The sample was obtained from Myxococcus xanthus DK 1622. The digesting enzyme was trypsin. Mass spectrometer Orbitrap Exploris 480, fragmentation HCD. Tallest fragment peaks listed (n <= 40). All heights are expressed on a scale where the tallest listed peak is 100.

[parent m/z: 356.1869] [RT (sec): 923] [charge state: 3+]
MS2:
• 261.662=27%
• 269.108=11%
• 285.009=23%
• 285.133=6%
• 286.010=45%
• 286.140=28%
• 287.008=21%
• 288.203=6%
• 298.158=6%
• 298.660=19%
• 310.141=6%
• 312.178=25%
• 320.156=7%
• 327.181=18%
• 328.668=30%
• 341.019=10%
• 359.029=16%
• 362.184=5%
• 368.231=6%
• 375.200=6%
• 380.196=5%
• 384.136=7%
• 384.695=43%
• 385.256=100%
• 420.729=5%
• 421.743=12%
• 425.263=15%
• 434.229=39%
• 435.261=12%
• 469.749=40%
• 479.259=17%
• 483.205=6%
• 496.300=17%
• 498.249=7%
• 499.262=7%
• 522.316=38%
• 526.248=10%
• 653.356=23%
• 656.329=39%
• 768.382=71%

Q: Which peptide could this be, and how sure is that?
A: GAAVDMHPLR 0.99

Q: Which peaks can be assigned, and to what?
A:
288.203 y(2)
385.256 y(3)
522.316 y(4)
261.662 y(4)²⁺
653.356 y(5)
327.181 y(5)²⁺
768.382 y(6)
384.695 y(6)²⁺
434.229 y(7)²⁺
469.749 y(8)²⁺
368.231 y(3)-NH3
269.108 internal MH
286.140 internal AVD
384.136 internal DMH
483.205 internal VDMH

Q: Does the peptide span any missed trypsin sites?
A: It has none.